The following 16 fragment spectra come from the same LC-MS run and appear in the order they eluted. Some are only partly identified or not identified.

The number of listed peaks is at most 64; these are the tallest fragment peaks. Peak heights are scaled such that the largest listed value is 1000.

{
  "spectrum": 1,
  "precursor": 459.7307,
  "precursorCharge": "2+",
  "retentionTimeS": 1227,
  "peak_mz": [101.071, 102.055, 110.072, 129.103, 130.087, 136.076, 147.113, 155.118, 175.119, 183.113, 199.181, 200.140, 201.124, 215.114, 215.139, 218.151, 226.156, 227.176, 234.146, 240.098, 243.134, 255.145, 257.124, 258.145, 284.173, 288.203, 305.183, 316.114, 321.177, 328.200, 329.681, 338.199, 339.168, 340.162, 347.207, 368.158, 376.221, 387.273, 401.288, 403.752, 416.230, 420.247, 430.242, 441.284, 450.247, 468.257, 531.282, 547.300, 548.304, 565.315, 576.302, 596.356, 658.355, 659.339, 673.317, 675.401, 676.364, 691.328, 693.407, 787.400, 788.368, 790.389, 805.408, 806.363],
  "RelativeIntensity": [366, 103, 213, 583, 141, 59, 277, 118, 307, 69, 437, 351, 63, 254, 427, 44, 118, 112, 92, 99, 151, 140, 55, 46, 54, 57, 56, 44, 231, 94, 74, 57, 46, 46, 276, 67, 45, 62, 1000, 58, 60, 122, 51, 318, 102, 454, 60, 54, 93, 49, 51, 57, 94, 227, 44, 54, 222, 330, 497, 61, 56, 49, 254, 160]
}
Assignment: (+57.02)-AVDAEASAK, fair, 75%
Peaks accounted for: 147.11 = y1; 218.15 = y2; 305.18 = y3; 376.22 = y4; 576.30 = y6; 691.33 = y7; 129.10 = y1-H2O; 130.09 = y1-NH3; 201.12 = y2-NH3; 673.32 = y7-H2O; 101.07 = a1; 200.14 = a2; 102.06 = imm. E

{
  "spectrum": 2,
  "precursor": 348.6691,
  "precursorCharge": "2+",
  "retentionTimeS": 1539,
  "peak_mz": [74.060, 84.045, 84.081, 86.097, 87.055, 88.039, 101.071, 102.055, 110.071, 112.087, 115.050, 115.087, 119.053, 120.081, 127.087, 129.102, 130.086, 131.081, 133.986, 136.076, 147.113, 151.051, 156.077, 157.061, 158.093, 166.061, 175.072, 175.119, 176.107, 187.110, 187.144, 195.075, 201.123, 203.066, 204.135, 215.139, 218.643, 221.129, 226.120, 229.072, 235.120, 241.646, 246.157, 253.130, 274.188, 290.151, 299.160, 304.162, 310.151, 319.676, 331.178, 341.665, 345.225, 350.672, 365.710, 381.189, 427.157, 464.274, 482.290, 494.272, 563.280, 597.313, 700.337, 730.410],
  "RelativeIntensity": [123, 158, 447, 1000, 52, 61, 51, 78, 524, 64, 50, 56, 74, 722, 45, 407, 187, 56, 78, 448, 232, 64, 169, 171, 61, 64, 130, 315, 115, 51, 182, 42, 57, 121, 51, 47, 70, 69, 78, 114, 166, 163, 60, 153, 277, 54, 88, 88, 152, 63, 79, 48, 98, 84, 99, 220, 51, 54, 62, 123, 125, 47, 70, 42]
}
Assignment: SDLAGPH, good, 85%
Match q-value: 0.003
Species: Bombyx mori
Peaks accounted for: 156.08 = y1; 253.13 = y2; 310.15 = y3; 381.19 = y4; 494.27 = y5; 203.07 = b2; 235.12 = y2-H2O; 175.07 = a2; 226.12 = internal-AGP; 86.10 = imm. L/I; 88.04 = imm. D; 110.07 = imm. H

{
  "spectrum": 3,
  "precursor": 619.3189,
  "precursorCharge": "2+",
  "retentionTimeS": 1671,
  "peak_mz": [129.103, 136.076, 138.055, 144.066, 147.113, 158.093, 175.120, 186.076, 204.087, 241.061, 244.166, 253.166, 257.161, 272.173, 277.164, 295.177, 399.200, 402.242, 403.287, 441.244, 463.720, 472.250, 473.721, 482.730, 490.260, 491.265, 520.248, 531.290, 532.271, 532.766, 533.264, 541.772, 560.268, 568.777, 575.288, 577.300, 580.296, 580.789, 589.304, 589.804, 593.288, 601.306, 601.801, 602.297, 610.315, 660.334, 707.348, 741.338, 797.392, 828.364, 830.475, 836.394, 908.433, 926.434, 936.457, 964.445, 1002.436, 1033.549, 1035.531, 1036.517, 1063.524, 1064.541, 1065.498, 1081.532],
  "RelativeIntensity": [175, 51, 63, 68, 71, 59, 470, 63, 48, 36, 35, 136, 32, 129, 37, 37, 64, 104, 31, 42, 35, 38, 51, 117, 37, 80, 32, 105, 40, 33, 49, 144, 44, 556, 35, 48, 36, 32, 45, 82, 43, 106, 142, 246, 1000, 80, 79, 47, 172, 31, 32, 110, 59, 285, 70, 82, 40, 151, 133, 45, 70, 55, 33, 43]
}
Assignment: (+42.01)-LREHEEQVR, good, 85%
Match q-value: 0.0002
Species: Bombyx mori
Peaks accounted for: 175.12 = y1; 402.24 = y3; 531.29 = y4; 660.33 = y5; 797.39 = y6; 399.20 = y6++; 926.43 = y7; 463.72 = y7++; 541.77 = y8++; 441.24 = b3; 707.35 = b5; 836.39 = b6; 964.45 = b7; 482.73 = b7++; 1063.52 = b8; 532.27 = b8++; 158.09 = y1-NH3; 257.16 = y2-NH3; 908.43 = y7-H2O; 1064.54 = y8-H2O; 1065.50 = y8-NH3; 532.77 = y8-H2O++; 533.26 = y8-NH3++; 295.18 = b2-NH3; 473.72 = b7-H2O++; 936.46 = a7; 1035.53 = a8; 610.32 = precursor-H2O++

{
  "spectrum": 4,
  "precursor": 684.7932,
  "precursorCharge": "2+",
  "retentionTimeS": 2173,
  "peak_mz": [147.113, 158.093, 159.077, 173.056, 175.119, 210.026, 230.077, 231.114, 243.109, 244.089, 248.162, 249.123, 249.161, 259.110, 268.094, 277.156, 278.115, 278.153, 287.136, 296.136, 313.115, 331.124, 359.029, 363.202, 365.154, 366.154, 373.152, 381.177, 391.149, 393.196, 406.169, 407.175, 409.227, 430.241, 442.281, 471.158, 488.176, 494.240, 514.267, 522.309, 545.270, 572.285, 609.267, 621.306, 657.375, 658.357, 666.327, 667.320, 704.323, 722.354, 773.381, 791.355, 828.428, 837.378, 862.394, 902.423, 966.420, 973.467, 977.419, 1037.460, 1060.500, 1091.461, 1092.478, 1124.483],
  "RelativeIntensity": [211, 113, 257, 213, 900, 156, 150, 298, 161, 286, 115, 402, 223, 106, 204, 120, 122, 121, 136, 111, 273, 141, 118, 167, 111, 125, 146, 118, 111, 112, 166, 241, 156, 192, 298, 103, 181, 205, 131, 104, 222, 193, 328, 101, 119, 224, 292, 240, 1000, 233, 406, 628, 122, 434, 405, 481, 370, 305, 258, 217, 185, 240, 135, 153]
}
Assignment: GDASAEDIDTAM(+15.99)R picked at isotope +1, firm, 99%
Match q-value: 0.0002
Species: Bombyx mori
Peaks accounted for: 175.12 = y1; 393.20 = y3; 494.24 = y4; 609.27 = y5; 722.35 = y6; 837.38 = y7; 966.42 = y8; 1037.46 = y9; 1124.48 = y10; 173.06 = b2; 331.12 = b4; 158.09 = y1-NH3; 430.24 = y4-CH4SO; 545.27 = y5-CH4SO; 658.36 = y6-CH4SO; 773.38 = y7-CH4SO; 902.42 = y8-CH4SO; 973.47 = y9-CH4SO; 313.12 = b4-H2O

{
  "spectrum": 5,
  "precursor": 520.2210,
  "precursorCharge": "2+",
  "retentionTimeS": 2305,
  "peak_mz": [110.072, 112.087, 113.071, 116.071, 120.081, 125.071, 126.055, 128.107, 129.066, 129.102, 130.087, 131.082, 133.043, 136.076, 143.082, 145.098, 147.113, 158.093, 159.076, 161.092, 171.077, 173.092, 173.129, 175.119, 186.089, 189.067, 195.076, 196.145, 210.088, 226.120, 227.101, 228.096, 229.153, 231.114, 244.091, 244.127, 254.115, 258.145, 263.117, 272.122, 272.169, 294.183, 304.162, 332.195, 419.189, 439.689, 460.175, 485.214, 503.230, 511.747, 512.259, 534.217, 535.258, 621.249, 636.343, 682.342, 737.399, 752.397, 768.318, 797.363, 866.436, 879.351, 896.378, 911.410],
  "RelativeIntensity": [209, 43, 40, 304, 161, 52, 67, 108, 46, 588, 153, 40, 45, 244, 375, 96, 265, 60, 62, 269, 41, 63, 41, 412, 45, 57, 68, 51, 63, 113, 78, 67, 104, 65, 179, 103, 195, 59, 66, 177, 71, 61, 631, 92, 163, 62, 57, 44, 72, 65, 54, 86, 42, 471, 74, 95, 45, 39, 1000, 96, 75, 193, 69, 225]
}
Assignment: (+42.01)-TQFSDDER, good, 90%
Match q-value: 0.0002
Peaks accounted for: 175.12 = y1; 304.16 = y2; 534.22 = y4; 768.32 = y6; 896.38 = y7; 272.12 = b2; 419.19 = b3; 621.25 = b5; 158.09 = y1-NH3; 879.35 = y7-NH3; 439.69 = y7-H2O++; 254.12 = b2-H2O; 116.07 = a1; 244.13 = a2; 112.09 = imm. R-NH3; 120.08 = imm. F

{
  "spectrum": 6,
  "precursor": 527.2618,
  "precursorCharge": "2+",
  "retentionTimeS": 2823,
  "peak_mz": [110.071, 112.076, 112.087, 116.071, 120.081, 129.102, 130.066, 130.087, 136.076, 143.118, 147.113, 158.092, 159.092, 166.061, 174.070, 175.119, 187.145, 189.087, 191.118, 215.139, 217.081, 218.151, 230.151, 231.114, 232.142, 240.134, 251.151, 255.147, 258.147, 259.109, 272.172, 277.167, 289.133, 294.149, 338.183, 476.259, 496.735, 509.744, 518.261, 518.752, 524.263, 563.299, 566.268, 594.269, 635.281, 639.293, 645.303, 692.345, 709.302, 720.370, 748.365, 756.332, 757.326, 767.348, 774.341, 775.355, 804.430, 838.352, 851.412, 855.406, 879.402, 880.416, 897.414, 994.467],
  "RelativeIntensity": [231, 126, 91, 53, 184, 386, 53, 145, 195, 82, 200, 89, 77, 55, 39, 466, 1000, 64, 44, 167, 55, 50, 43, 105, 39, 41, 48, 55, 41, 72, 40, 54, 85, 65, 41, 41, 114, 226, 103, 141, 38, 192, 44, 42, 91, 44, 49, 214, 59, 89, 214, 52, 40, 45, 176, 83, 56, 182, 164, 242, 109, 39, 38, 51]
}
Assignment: (+42.01)-RYESGLMR, fair, 75%
Peaks accounted for: 175.12 = y1; 563.30 = y5; 692.35 = y6; 855.41 = y7; 635.28 = b5; 748.37 = b6; 879.40 = b7; 158.09 = y1-NH3; 289.13 = y2-NH3; 720.37 = a6; 851.41 = a7; 518.26 = precursor-H2O++; 518.75 = precursor-NH3++; 240.13 = internal-SGL-H2O; 258.15 = internal-SGL; 112.09 = imm. R-NH3; 136.08 = imm. Y

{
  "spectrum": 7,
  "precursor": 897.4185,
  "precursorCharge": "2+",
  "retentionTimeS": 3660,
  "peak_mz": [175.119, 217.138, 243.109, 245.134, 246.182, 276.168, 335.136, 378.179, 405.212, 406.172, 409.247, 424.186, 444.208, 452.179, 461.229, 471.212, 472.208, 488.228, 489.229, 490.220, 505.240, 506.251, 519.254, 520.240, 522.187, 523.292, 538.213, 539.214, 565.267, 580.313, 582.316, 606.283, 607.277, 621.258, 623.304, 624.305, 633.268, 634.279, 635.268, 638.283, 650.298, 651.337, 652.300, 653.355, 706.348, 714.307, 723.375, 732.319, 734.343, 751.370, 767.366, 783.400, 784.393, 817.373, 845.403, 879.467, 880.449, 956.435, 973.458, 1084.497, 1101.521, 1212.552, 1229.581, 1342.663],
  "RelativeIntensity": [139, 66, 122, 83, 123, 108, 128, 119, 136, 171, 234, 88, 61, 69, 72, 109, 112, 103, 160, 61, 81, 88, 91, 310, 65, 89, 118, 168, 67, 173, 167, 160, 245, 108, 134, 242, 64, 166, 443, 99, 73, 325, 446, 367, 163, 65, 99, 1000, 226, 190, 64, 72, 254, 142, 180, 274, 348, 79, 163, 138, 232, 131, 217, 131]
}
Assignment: GSSGYLQQQLPN(+0.98)DETR, good, 95%
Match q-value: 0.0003
Species: Bombyx mori
Peaks accounted for: 175.12 = y1; 276.17 = y2; 405.21 = y3; 520.24 = y4; 635.27 = y5; 732.32 = y6; 845.40 = y7; 973.46 = y8; 1101.52 = y9; 1229.58 = y10; 1342.66 = y11; 452.18 = b5; 565.27 = b6; 714.31 = y6-H2O; 956.44 = y8-NH3; 1084.50 = y9-NH3; 1212.55 = y10-NH3; 606.28 = y10-H2O++; 424.19 = a5

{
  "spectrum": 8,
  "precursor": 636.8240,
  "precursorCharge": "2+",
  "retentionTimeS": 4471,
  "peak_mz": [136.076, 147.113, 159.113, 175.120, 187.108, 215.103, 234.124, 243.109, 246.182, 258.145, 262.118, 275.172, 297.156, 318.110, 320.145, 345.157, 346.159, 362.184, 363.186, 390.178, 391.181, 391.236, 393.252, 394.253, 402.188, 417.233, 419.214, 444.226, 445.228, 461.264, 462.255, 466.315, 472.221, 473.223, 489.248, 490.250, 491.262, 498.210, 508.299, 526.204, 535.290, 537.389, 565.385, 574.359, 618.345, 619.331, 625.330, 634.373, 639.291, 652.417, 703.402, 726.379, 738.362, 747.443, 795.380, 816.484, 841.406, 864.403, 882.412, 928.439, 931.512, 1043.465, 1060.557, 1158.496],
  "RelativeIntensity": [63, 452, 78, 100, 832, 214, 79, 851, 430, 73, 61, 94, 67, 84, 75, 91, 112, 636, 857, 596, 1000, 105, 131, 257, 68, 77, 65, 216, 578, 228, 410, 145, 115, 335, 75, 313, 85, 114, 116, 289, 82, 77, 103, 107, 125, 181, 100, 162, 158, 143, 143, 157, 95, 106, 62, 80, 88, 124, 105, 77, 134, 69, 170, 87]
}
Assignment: YN(-17.03)GAHIVGSPFK, speculative, 35%
Peaks accounted for: 147.11 = y1; 391.24 = y3; 535.29 = y5; 747.44 = y7; 318.11 = b3; 526.20 = b5; 639.29 = b6; 320.15 = b6++; 738.36 = b7; 795.38 = b8; 882.41 = b9; 864.40 = b9-H2O; 498.21 = a5; 136.08 = imm. Y

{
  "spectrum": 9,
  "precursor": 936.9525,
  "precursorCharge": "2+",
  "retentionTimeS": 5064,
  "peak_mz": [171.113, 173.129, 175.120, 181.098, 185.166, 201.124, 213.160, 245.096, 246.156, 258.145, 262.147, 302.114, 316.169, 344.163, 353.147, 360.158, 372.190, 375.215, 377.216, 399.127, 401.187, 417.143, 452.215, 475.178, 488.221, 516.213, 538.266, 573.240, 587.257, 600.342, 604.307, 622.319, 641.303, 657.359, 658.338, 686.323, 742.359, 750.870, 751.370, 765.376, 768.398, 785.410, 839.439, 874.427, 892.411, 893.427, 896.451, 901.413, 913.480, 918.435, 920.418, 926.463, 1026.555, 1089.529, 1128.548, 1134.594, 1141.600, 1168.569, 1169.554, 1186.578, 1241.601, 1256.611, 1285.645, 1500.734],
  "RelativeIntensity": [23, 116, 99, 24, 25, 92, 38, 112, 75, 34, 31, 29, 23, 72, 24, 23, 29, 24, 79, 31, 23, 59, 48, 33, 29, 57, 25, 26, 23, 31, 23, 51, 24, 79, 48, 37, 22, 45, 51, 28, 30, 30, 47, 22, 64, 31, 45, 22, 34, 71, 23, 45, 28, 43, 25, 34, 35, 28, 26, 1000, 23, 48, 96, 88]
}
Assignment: GLN(+0.98)GPM(+15.99)VPYSSTLYEAR picked at isotope +1, good, 90%
Peaks accounted for: 175.12 = y1; 246.16 = y2; 538.27 = y4; 839.44 = y7; 926.46 = y8; 1089.53 = y9; 1186.58 = y10; 1285.65 = y11; 765.38 = y13++; 171.11 = b2; 587.26 = b6; 686.32 = b7; 1168.57 = y10-H2O; 1169.55 = y10-NH3; 622.32 = b7-CH4SO; 258.15 = a3; 245.10 = internal-PM(+15.99); 401.19 = internal-GPM(+15.99)V; 417.14 = internal-N(+0.98)GPM(+15.99)

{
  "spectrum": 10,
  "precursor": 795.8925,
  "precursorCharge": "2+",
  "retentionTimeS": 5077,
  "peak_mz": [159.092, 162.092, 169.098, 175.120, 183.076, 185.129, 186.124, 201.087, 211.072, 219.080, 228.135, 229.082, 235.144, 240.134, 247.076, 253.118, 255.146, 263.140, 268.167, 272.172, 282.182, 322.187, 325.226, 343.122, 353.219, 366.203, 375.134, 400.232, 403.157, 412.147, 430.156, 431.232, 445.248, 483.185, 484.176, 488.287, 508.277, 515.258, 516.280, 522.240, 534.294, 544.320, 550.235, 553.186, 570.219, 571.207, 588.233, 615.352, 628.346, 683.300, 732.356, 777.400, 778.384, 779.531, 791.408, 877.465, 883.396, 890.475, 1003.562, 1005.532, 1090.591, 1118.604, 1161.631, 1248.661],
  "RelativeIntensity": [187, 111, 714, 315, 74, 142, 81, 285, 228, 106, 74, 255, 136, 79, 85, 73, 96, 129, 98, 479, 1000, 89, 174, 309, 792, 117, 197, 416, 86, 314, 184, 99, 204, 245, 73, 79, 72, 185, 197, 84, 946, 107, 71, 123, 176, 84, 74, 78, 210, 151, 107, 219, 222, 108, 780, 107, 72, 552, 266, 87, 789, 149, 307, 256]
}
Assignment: (+42.01)-DANSASLVYIDQPR, fair, 75%
Peaks accounted for: 175.12 = y1; 272.17 = y2; 400.23 = y3; 515.26 = y4; 628.35 = y5; 791.41 = y6; 890.48 = y7; 1003.56 = y8; 1090.59 = y9; 1161.63 = y10; 1248.66 = y11; 229.08 = b2; 343.12 = b3; 430.16 = b4; 588.23 = b6; 255.15 = y2-NH3; 211.07 = b2-H2O; 412.15 = b4-H2O; 483.19 = b5-H2O; 570.22 = b6-H2O; 571.21 = b6-NH3; 683.30 = b7-H2O; 201.09 = a2; 235.14 = internal-VY-CO; 263.14 = internal-VY

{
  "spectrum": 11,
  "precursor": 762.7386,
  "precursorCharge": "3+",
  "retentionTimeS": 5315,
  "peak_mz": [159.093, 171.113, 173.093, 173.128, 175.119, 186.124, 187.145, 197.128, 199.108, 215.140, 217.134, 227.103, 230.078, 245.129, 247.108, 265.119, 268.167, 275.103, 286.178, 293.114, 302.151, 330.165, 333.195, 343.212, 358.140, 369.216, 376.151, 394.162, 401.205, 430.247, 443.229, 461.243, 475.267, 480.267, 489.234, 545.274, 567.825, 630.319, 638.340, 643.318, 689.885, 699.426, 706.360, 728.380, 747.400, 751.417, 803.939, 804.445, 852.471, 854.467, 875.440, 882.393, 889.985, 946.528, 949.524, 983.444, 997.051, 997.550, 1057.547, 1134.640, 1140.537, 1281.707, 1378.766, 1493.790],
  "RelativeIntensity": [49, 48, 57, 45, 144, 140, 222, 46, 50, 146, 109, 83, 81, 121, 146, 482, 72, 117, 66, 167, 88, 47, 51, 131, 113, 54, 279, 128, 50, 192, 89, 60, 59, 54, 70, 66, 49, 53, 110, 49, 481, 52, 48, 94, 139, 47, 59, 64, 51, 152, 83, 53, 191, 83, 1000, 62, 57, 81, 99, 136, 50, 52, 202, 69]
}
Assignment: EYTLATIDPFGKPTLSAHPAR picked at isotope +1, firm, 99%
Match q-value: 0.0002
Species: Bombyx mori
Peaks accounted for: 175.12 = y1; 343.21 = y3; 480.27 = y4; 638.34 = y6; 751.42 = y7; 852.47 = y8; 949.52 = y9; 475.27 = y9++; 1134.64 = y11; 567.83 = y11++; 1281.71 = y12; 1378.77 = y13; 689.89 = y13++; 1493.79 = y14; 747.40 = y14++; 803.94 = y15++; 854.47 = y16++; 889.99 = y17++; 946.53 = y18++; 997.05 = y19++; 293.11 = b2; 394.16 = b3; 275.10 = b2-H2O; 376.15 = b3-H2O; 489.23 = b4-H2O; 265.12 = a2; 171.11 = internal-PT-CO; 173.09 = internal-AT; 186.12 = internal-GK; 187.15 = internal-TL-CO; 197.13 = internal-TL-H2O; 199.11 = internal-PT; 215.14 = internal-TL; 217.13 = internal-PF-CO; 245.13 = internal-PF; 268.17 = internal-TLA-H2O; 286.18 = internal-TLA; 302.15 = internal-PFG; 330.17 = internal-TID; 333.20 = internal-FGK; 401.21 = internal-ATID; 430.25 = internal-PFGK; 804.45 = y15++ iso1; 997.55 = y19++ iso1

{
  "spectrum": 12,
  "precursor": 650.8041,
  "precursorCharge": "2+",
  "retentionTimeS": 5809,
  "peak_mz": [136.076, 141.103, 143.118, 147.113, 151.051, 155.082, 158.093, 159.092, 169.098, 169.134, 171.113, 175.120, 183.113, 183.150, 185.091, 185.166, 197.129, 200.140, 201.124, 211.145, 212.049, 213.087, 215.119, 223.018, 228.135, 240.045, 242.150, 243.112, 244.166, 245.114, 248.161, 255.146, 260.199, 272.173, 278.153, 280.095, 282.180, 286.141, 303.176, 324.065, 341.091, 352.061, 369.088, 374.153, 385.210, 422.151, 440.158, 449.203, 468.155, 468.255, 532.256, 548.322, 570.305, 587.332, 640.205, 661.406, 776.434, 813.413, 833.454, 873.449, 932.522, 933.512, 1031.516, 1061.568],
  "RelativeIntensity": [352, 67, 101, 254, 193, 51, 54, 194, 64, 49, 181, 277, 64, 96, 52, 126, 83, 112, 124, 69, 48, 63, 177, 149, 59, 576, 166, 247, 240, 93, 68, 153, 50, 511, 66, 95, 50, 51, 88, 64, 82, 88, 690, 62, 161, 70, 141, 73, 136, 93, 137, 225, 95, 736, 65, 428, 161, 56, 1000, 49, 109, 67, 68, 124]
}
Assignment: no reliable match

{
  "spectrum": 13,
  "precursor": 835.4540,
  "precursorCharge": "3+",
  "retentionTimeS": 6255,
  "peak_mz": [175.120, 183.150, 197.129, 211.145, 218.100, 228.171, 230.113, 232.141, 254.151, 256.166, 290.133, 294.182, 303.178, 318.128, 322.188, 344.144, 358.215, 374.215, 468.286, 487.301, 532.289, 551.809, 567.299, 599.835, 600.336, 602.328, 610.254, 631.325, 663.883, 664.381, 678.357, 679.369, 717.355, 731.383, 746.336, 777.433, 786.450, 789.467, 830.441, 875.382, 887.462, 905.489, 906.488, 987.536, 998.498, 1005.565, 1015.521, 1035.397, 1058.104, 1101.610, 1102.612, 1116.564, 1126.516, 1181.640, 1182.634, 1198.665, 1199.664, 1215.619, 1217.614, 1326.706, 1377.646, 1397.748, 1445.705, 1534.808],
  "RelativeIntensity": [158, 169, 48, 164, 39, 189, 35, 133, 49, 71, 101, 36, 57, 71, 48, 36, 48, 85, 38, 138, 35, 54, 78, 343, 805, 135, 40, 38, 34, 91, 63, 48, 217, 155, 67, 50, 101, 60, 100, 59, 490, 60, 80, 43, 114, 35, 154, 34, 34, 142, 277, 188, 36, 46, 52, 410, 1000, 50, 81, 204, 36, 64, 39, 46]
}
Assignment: WMAPVSLAIHAPGADVTPTVNSIR picked at isotope +1, fair, 75%
Peaks accounted for: 175.12 = y1; 786.45 = y7; 1326.71 = y13; 1397.75 = y14; 1534.81 = y15; 318.13 = b2; 290.13 = a2

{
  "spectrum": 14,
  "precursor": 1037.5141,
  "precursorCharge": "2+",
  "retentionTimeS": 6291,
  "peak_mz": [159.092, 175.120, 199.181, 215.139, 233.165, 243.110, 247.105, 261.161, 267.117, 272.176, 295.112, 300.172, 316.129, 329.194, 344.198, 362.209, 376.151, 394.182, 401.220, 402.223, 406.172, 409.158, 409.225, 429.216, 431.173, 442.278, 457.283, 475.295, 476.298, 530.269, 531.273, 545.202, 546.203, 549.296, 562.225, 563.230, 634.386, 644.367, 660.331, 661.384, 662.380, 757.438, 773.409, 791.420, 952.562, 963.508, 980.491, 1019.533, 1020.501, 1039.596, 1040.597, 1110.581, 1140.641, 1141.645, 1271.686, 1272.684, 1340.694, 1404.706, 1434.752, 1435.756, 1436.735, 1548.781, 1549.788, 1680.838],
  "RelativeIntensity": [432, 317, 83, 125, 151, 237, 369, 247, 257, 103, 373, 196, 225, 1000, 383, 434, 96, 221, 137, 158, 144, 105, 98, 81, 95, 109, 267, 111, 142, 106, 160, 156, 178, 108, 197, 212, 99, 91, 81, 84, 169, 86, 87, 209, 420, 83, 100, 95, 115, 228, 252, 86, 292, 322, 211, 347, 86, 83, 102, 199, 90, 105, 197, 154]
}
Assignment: MYVMNYMTSPGSGVLIPGR picked at isotope +1, fair, 70%; alternatively MYVMN(+0.98)YMTSPGSGVLIPGR, speculative, 20%
The extra dalton could be deamidation or an isotope peak.
Species: Bombyx mori
Peaks accounted for (first sequence): 175.12 = y1; 329.19 = y3; 442.28 = y4; 952.56 = y10; 1039.60 = y11; 1140.64 = y12; 1271.69 = y13; 1434.75 = y14; 1548.78 = y15; 295.11 = b2; 394.18 = b3; 267.12 = a2; 409.16 = internal-MNY; 1040.60 = y11 iso1; 1141.65 = y12 iso1; 1272.68 = y13 iso1; 1435.76 = y14 iso1; 1549.79 = y15 iso1

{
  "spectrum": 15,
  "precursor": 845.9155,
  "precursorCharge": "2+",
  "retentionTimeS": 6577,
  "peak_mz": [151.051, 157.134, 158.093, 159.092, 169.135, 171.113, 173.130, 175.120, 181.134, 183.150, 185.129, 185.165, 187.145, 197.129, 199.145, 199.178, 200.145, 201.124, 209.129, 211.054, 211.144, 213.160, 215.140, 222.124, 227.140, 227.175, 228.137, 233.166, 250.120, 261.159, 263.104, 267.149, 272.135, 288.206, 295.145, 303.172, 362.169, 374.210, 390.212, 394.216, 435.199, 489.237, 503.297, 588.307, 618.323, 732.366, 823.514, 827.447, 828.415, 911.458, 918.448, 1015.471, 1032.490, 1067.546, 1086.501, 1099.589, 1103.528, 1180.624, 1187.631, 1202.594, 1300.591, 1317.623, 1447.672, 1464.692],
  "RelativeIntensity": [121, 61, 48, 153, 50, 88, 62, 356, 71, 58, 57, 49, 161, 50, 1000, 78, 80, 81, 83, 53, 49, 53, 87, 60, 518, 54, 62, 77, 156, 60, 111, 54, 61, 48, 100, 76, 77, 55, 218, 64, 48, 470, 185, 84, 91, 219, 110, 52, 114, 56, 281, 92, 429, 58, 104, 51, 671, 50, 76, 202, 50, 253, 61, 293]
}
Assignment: (+42.01)-AIFDVANWNDISQR, good, 85%
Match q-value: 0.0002
Peaks accounted for: 175.12 = y1; 390.21 = y3; 503.30 = y4; 618.32 = y5; 732.37 = y6; 918.45 = y7; 1032.49 = y8; 1103.53 = y9; 1202.59 = y10; 1317.62 = y11; 1464.69 = y12; 227.14 = b2; 374.21 = b3; 489.24 = b4; 588.31 = b5; 158.09 = y1-NH3; 1015.47 = y8-NH3; 1086.50 = y9-NH3; 1300.59 = y11-NH3; 1447.67 = y12-NH3; 209.13 = b2-H2O; 199.15 = a2; 171.11 = internal-VA; 173.13 = internal-IS-CO; 201.12 = internal-IS; 233.17 = internal-IF-CO; 261.16 = internal-IF; 263.10 = internal-FD; 159.09 = imm. W

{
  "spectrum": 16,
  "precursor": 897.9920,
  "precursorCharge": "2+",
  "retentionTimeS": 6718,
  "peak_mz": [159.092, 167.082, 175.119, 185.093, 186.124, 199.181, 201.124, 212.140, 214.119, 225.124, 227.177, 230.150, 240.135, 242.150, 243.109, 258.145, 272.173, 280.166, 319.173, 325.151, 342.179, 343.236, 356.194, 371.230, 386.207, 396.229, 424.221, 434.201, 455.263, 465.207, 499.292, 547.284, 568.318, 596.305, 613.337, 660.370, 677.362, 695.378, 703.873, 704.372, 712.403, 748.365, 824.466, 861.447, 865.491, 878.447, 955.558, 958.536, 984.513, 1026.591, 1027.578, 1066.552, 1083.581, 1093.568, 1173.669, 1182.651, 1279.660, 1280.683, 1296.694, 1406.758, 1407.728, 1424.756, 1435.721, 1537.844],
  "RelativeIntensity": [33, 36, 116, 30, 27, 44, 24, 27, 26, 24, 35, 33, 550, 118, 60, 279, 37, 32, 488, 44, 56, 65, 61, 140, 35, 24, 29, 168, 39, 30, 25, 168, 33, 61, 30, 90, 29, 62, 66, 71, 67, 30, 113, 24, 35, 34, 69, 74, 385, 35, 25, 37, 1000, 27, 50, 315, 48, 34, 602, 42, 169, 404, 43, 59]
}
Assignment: GSIIQNVVNN(-17.03)LIIDGSR, speculative, 35%; alternatively GSIIQNVVN(-17.03)NLIIDGSR, speculative, 35%
These differ only in where the modification sits.
Peaks accounted for (first sequence): 175.12 = y1; 319.17 = y3; 434.20 = y4; 547.28 = y5; 660.37 = y6; 984.51 = y9; 1083.58 = y10; 1182.65 = y11; 1296.69 = y12; 1424.76 = y13; 1537.84 = y14; 258.15 = b3; 371.23 = b4; 499.29 = b5; 613.34 = b6; 712.40 = b7; 1066.55 = y10-NH3; 1279.66 = y12-NH3; 1407.73 = y13-NH3; 703.87 = y13-H2O++; 704.37 = y13-NH3++; 240.14 = b3-H2O; 596.31 = b6-NH3; 695.38 = b7-NH3; 230.15 = a3; 343.24 = a4; 186.12 = internal-NV-CO; 199.18 = internal-II-CO; 201.12 = internal-SI; 214.12 = internal-NV; 227.18 = internal-II; 242.15 = internal-IQ; 243.11 = internal-QN; 325.15 = internal-NN(-17.03)L; 342.18 = internal-QNV; 356.19 = internal-IQN; 424.22 = internal-VNN(-17.03)L; 455.26 = internal-IQNV

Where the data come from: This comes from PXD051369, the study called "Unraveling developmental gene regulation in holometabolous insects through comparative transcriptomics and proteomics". This sample is of Bombyx mori origin. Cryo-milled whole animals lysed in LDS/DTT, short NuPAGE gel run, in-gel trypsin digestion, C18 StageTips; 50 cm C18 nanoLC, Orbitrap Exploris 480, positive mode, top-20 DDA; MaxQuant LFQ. Peptides were produced with trypsin as the protease. Acquisition details: instrument Orbitrap Exploris 480, fragmentation HCD.